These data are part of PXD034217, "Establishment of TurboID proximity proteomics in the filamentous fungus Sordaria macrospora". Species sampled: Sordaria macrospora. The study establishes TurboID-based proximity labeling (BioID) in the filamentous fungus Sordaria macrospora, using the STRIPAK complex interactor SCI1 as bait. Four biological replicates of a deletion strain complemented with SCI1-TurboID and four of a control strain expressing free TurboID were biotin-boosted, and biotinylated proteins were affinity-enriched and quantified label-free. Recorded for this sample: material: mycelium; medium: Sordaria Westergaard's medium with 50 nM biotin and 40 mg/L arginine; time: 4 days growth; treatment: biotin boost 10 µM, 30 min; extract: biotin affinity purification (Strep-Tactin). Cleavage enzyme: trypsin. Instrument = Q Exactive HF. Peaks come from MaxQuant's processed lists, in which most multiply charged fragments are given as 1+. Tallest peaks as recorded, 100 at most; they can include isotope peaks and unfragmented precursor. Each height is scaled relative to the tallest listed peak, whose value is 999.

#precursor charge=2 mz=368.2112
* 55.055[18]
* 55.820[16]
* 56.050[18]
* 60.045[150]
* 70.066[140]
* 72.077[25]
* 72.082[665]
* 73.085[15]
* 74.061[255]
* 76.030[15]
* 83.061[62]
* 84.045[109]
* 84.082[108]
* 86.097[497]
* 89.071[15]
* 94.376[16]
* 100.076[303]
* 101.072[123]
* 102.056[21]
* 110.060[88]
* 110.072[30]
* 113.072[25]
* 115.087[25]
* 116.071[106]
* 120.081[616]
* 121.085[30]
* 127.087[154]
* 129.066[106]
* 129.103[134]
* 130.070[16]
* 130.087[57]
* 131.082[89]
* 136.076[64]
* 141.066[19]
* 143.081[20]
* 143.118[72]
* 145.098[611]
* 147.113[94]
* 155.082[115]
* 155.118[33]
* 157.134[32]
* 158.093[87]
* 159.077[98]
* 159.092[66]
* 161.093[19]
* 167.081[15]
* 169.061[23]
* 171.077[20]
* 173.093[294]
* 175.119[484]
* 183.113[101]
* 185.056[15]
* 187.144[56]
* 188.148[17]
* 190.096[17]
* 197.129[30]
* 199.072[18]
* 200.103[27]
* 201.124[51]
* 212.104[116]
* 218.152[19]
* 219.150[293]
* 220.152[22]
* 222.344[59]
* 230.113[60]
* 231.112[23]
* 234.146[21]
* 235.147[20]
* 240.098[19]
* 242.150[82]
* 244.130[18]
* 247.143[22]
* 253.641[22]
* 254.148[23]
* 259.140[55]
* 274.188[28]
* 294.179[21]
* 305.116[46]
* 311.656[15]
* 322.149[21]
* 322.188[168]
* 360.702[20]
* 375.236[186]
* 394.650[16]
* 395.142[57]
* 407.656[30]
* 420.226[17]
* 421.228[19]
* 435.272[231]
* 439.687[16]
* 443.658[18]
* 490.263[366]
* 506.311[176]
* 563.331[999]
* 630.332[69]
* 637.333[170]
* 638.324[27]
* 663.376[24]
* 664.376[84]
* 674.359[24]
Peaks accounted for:
- 175.12: y1 +R
- 322.19: y2 +F
- 435.27: y3 +L
- 506.31: y4 +A
- 563.33: y5 +G
- 664.38: y6 +T
- 173.09: b2 +AT
- 230.11: b3 +G
- 158.09: y1-NH3
- 155.08: b2-H2O
- 212.10: b3-H2O
- 145.10: a2
- 101.07: internal-GA-CO
- 129.07: internal-GA
- 131.08: internal-TG-CO
- 141.07: internal-TG-H2O
- 159.08: internal-TG
- 242.15: internal-GAL
- 74.06: imm. T
- 86.10: imm. L/I
- 120.08: imm. F
- 121.09: imm. F M+1
- 130.07: internal-GA M+1
Interpretation: ATGALFR
Assignment confidence: high, 99%
Mods: none
Formula: C33H54N10O9
Error: +0.4 ppm
Share of listed intensity explained: 52%
Backbone bonds with an ion: 6 of 6
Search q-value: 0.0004
Protein's organism: Sordaria macrospora
Residues the ladder does not order: none